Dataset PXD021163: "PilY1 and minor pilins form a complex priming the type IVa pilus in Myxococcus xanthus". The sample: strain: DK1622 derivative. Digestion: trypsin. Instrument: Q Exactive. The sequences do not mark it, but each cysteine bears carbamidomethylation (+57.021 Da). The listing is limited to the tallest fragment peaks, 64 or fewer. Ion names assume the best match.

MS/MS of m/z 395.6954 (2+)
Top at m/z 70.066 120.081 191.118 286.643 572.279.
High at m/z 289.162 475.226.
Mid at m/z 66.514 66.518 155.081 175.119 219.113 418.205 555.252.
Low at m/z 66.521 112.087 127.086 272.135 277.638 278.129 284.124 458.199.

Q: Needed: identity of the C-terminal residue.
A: That is arginine (R).

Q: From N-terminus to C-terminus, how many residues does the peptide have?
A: 7 amino acid residues.

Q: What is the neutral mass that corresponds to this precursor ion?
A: Using (m/z − 1.00728) × 2, the mass is 789.376 Da.

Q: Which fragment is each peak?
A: 175.12 y1; 289.16 y2; 418.21 y3; 475.23 y4; 572.28 y5; 286.64 y5 2+; 219.11 b2; 272.14 y2-NH3; 458.20 y4-NH3; 555.25 y5-NH3; 277.64 y5-H2O 2+; 278.13 y5-NH3 2+; 191.12 a2; 127.09 internal-PG-CO; 155.08 internal-PG; 284.12 internal-PGE; 70.07 imm(P); 112.09 imm(R-NH3); 120.08 imm(F)

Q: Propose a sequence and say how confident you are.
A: AFPGENR [99%]

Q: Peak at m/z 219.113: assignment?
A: The identity of the m/z 219.113 peak is b2: the first 2 residues (AF), charge 1+.

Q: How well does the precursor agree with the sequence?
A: The deviation from the calculated m/z of 395.6958 is -0.9 ppm.

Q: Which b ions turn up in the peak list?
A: b2.

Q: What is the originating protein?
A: TonB-dependent transporter Oar (oar, P38370), residues 690 to 696; it is shared, with other genes numbering 2.